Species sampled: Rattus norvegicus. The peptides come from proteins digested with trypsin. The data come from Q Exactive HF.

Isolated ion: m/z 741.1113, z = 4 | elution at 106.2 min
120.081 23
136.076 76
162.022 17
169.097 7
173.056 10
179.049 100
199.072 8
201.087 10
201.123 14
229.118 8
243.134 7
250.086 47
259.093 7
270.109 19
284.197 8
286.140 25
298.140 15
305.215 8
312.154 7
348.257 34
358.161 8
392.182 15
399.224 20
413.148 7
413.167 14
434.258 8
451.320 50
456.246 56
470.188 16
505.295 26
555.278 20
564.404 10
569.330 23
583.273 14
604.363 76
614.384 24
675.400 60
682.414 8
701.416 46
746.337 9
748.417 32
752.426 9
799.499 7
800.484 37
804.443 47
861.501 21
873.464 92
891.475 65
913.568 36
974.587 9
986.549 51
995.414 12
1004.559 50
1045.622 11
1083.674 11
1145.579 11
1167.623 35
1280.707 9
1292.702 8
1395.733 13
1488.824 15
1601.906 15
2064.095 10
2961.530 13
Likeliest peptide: (+304.21)-EAVAESLYLDLEEVTPAEDGIYAC(+57.02) 99%
Elemental formula: C124[13C]7H202N26[15N]2O47S; Theoretical neutral mass: 2960.4173 Da; Error: -0.4 ppm; Matched intensity: 60%; Cleavages seen: 14 of 23; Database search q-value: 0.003; Neutral mass: 2960.416 Da; Cleavage: one end was not made by the enzyme; Order taken from the database: L11-T15, P16-I21
Peak labels: y1 at 179.049; b6-H2O at 873.464; imm. Y at 136.076; b3 at 604.363; b6 at 891.475; b4 at 675.400; b7-H2O at 986.549; b7 at 1004.559; b5 at 804.443; y2 at 250.086; b8 at 1167.623; b2 at 505.295; DGI internal at 286.140; PAEDG internal at 470.188; PAE internal at 298.140; YLD internal at 392.182; PAEDGI internal at 583.273; PAED internal at 413.167; SL internal at 201.123; b10 at 1395.733; y9 at 995.414; DG internal at 173.056; AE internal at 201.087; b9 at 1280.707; LD internal at 229.118; b1 at 434.258; whole tag at 305.215; DLE internal at 358.161; PA internal at 169.097; y3 at 413.148; EE internal at 259.093; LE internal at 243.134